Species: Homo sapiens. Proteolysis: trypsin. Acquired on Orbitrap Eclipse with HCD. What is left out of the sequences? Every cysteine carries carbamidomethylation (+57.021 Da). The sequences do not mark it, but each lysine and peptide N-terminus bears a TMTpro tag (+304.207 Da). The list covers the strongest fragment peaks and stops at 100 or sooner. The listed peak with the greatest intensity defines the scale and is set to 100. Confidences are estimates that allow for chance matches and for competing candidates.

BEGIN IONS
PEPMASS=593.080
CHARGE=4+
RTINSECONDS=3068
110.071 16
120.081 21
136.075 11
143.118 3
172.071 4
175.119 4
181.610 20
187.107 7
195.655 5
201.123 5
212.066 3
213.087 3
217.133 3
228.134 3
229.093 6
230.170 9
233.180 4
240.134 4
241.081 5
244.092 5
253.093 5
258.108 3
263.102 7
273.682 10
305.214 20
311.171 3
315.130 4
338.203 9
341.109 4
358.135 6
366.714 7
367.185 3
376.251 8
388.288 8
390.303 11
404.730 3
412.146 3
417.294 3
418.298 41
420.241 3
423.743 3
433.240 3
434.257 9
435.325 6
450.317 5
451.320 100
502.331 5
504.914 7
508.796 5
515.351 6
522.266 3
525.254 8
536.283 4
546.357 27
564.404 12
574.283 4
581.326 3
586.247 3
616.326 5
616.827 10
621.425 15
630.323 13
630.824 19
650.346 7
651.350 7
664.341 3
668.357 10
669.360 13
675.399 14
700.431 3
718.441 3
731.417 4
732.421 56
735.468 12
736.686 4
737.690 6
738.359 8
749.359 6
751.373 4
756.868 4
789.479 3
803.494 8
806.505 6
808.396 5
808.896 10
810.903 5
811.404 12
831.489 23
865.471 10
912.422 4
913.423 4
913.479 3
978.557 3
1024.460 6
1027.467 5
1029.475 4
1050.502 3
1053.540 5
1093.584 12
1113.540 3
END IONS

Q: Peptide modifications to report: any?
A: No.

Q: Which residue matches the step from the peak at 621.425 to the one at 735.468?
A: The gap equals 114.043 and corresponds to asparagine (N), which has a residue mass of 114.043.

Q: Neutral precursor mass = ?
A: The value is 2368.291 Da, the product of (m/z − 1.00728) and 4.

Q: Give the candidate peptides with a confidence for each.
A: IQEGVFDINNEANGIK
Reliability: confident
Other contenders: -

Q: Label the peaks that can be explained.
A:
y1: 451.32
y2: 564.40
y3: 621.43
y4: 735.47
y5: 806.51
b1: 418.30
b2: 546.36
b3: 675.40
b4: 732.42
b5: 831.49
b6: 978.56
b7: 1093.58
y4-17: 718.44
y5-17: 789.48
a1: 390.30
a5: 803.49
internal-NG: 172.07
internal-IN: 228.13
internal-NN: 229.09
internal-NE: 244.09
internal-QE: 258.11
internal-FD: 263.10
internal-QEG: 315.13
internal-NNE: 358.14
immonium F: 120.08
cleaved tag: 305.21

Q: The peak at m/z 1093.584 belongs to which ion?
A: Ion: b7. m/z: 1093.584. Corresponds to the first 7 residues (IQEGVFD), charge 1+.

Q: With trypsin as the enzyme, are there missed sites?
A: It has none.